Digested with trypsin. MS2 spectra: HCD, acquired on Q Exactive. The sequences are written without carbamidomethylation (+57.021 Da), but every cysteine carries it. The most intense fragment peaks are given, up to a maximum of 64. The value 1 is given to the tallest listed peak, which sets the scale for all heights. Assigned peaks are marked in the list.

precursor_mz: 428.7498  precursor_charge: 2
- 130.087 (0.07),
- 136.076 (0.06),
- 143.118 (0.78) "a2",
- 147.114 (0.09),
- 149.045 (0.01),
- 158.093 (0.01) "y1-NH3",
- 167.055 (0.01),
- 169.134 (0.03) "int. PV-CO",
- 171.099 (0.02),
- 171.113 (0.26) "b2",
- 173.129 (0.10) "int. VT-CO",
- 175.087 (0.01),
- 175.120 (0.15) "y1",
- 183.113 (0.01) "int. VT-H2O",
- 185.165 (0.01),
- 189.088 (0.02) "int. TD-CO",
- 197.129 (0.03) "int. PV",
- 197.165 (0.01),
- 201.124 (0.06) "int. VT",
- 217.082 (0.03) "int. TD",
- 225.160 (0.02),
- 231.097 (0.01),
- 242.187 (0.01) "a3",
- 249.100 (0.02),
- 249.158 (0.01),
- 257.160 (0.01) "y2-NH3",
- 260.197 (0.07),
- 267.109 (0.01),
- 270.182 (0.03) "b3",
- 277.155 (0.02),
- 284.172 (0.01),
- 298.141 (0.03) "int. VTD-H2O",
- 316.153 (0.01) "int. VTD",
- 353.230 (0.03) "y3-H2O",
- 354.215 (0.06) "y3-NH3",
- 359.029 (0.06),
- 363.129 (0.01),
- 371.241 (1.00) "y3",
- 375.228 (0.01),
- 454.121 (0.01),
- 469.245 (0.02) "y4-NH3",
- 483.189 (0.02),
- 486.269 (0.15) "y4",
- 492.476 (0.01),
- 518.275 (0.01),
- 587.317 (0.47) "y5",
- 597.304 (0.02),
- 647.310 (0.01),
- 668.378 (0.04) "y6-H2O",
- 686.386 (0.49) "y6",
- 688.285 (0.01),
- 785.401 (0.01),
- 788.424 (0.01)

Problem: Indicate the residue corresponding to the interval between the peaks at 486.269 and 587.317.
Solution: With a residue mass of 101.048, threonine (T) matches the gap of 101.048.

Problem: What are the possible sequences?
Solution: GIVTDPVR (prob. 99%)

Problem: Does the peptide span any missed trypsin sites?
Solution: Missed sites: 0.